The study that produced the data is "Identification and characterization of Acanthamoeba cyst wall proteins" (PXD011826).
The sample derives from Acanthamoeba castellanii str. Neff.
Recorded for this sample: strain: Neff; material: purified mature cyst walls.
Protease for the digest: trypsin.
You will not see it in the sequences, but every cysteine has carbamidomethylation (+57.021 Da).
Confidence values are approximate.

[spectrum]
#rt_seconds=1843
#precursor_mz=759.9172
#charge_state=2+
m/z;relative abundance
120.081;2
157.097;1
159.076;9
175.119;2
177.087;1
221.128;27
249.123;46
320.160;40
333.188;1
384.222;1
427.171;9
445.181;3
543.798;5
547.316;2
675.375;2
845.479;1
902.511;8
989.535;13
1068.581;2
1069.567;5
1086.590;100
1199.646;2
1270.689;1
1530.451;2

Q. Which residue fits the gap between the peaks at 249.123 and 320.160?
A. The residue matching the gap of 71.037 is alanine (A), residue mass 71.037.

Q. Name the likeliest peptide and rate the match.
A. {"TFALPSGGLQTLSAR": "almost certain"}

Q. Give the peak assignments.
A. y(11) 1086.590, b(2) 249.123, b(3) 320.160, a(2) 221.128, y(10) 989.535, internal SA 159.076, y(9) 902.511, y(11)-NH3 1069.567, y(11) 2+ 543.798, immonium F 120.081, y(6) 675.375, y(1) 175.119, y(11)-H2O 1068.581, y(5) 547.316, y(3) 333.188, y(8) 845.479

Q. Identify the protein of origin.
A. Uncharacterized protein (ACA1_149440, L8HEE2), residues 126 to 140.

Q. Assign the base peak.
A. The peak at m/z 1086.590 is assigned to y(11), which represents the last 11 residues (PSGGLQTLSAR), charge 1+.

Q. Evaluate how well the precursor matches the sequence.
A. Referenced to the computed m/z of 759.9174, the error is -0.2 ppm.